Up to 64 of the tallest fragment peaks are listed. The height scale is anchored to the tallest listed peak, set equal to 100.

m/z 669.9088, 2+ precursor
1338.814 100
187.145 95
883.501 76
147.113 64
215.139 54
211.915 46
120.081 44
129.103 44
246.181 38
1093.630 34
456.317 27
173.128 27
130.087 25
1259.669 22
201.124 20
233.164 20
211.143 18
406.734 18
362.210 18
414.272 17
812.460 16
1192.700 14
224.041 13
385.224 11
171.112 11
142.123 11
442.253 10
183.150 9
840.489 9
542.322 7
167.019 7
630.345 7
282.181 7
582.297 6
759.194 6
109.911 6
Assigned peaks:
- y(1)-H2O, 129.103
- y(1)-NH3, 130.087
- y(1), 147.113
- y(2), 246.181
- internal LAP, 282.181
- b(3), 385.224
- b(7)^2, 406.734
- b(8)^2, 442.253
- y(4), 456.317
- b(5)-H2O, 582.297
- b(7), 812.460
- b(8), 883.501
- b(10), 1093.630
- b(11), 1192.700
- precursor, 1338.814
Suggested sequence: RIDQSVLAPLVK
ID confidence: 0.90
Other contenders: nothing close
Modifications: none
Cleavages seen: 5 of 11
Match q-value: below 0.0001
From protein: Inositol-1-monophosphatase (suhB, Q45499)
Protein positions: 168-179
Measured neutral mass: 1337.803 Da
Residues whose order the peaks leave open: R1-D3, Q4-L7, P9-L10

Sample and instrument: The material is from Bacillus subtilis subsp. subtilis str. 168. Recorded for this sample: strain: 168. The digestion used trypsin. Spectra were acquired on Q Exactive.